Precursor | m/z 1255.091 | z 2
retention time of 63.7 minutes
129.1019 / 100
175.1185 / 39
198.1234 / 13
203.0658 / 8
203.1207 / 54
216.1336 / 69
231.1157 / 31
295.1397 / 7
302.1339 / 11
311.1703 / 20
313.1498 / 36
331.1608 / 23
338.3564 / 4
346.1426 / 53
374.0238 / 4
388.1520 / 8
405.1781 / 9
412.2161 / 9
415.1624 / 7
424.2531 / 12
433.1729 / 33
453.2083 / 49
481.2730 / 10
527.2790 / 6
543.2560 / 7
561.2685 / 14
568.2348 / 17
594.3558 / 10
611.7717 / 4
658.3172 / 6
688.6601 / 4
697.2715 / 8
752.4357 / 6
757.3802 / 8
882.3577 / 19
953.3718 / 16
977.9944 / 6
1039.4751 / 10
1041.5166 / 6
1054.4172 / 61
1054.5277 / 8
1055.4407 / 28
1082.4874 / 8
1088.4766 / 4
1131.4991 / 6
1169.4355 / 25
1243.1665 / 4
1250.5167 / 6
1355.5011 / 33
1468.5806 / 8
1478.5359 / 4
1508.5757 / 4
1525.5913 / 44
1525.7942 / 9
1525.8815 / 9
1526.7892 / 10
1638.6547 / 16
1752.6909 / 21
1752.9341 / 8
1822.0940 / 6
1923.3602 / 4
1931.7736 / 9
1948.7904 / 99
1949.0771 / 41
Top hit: MVDSKPVNLGLWDTAGQEDYDR, 0.99
Modified residues: none
Molecular formula: C108H165N29O38S
Matched intensity: 38%
Protein's organism: Homo sapiens
Precursor neutral mass: 2508.167 Da
Order not shown by the fragments: M1-V2, V7-A15, G16-Q17, Y20-D21
Interpreted peaks:
y1 175.1185
a2 203.1207
b2 231.1157
int VDS 302.1339
int PVN 311.1703
int DSK-18 313.1498
int DSK 331.1608
b3 346.1426
a4 405.1781
b4-18 415.1624
int PVNL 424.2531
b4 433.1729
y3 453.2083
int PVNLG 481.2730
b5-18 543.2560
b5 561.2685
y4 568.2348
int PVNLGL 594.3558
b6 658.3172
y5 697.2715
y7 882.3577

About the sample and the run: The sample analysed here came from Homo sapiens. Sample conditions: clinical group: histologically normal; time: adult; material: CD8+ T cells; extract: basic reversed-phase peptide fractionation; method: basic reversed-phase fractionation, LTQ Orbitrap Elite; fraction: 18. Fragmentation | HCD.